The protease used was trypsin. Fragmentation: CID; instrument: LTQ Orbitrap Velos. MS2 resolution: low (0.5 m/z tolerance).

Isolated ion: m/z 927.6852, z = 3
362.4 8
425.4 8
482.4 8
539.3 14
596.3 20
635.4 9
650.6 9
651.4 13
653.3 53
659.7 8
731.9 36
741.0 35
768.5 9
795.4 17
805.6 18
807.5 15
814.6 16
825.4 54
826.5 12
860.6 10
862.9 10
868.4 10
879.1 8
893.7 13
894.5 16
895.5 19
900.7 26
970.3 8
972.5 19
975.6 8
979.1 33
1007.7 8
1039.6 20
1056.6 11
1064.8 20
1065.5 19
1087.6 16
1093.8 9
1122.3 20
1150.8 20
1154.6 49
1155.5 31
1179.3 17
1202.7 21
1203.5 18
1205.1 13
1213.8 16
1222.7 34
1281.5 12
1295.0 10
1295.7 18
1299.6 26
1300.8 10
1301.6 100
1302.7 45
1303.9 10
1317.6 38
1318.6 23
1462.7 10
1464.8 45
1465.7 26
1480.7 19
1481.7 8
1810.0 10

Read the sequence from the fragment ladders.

The precursor sits at m/z 927.6852 with charge 3+, so the neutral mass is 2780.034 Da.

Stepping through the y ions from the C-terminus, beginning from water plus a proton (19.018):
y? 425.4: +406.4 = a gap that this step does not resolve
y? 482.4: +57.0 = G
y? 539.3: +56.9 = G
y? 596.3: +57.0 = G
y? 653.3: +57.0 = G
y? 768.5: +115.2 = D
y? 825.4: +56.9 = G
y? 972.5: +147.1 = possibly F, or M(+15.99)
y? 1087.6: +115.1 = D
y? 1202.7: +115.1 = D
y? 1317.6: +114.9 = D
y? 1480.7: +163.1 = Y
The whole peptide (MH+) lies 1300.3 above the last y ion, matching a gap that this step does not resolve

b series, read from the N-terminus, starting from a proton (1.007):
b1 362.4: +361.4 = G with the terminal +304.21
b? 795.4: +433.0 = a gap that this step does not resolve
b? 1039.6: +244.2 = a gap (could be D + E, or F + P, or L/I + M, or M(+15.99) + P, in either order)
b? 1154.6: +115.0 = D
b? 1301.6: +147.0 = F
b? 1464.8: +163.2 = Y
b? 1810.0: +345.2 = a gap that this step does not resolve

So far the sequence reads (itraq8)-G[433.0 Da][244.2 Da]DFYDDD[147.1 Da]GDGGGG[406.4 Da], with masses in place of the unread parts.

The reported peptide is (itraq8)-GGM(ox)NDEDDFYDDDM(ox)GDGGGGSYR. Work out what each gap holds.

433.0 = GM(ox)ND (calculated 433.127)
244.2 = ED (calculated 244.070)
147.1 = M(ox) (calculated 147.035)
406.4 = SYR (calculated 406.196)
The peptide's calculated mass is 2780.039 Da.

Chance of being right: 99%
Peak labels: {"425.4": "y3", "482.4": "y4", "539.3": "y5", "596.3": "y6", "653.3": "y7", "768.5": "y8", "825.4": "y9", "972.5": "y10", "1087.6": "y11", "1202.7": "y12", "1317.6": "y13", "659.7": "y13++", "1480.7": "y14", "741.0": "y14++", "814.6": "y15++", "362.4": "b1", "795.4": "b5", "1039.6": "b7", "1154.6": "b8", "1301.6": "b9", "1464.8": "b10", "1810.0": "b13", "979.1": "b14++", "1007.7": "b15++", "1064.8": "b16++", "1093.8": "b17++", "1122.3": "b18++", "1150.8": "b19++", "1179.3": "b20++", "1222.7": "b21++", "635.4": "y7-H2O", "807.5": "y9-H2O", "1299.6": "y13-H2O", "731.9": "y14-H2O++", "805.6": "y15-H2O++", "862.9": "y16-H2O++", "1295.0": "b22-H2O++", "826.5": "y9 13C", "1155.5": "b8 13C", "1203.5": "y12 13C", "1302.7": "b9 13C", "1318.6": "y13 13C", "1465.7": "b10 13C", "1481.7": "y14 13C"}